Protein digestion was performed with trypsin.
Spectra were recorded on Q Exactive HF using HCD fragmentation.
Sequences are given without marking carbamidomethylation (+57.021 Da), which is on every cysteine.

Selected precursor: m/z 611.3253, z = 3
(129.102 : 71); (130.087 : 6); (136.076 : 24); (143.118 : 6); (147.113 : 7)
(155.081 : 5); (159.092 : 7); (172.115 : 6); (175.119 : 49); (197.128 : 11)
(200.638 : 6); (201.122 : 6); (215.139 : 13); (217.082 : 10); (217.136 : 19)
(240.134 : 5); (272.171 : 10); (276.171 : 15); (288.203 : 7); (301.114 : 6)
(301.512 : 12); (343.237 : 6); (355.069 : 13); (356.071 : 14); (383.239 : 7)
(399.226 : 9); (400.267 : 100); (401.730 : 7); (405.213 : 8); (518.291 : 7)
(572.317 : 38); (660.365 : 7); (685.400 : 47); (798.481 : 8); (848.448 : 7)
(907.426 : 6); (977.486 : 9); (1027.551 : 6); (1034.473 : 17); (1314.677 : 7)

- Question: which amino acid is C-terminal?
  Arginine, written R.

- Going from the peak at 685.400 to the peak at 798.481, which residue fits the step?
  Taking the difference yields 113.081, in agreement with leucine or isoleucine (L/I), residue mass 113.084.

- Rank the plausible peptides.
  FKEISEANDILGDPKR
Conf.: very high, 99%

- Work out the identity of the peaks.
  400.27: y3
175.12: y1
685.40: y6
572.32: y5
1034.47: b9
276.17: b2
217.08: internal SE
399.23: internal DILG
405.21: b3
798.48: y7
518.29: b4
383.24: y3-NH3
1314.68: y12
201.12: internal IS
301.11: internal AND
200.64: y3²⁺
1027.55: y9

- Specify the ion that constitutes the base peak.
  The peak at m/z 400.267 belongs to y3, i.e. the last 3 residues (PKR), charge 1+.

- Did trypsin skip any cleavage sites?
  The missed-cleavage count is 2, with no cut after K2 and K15.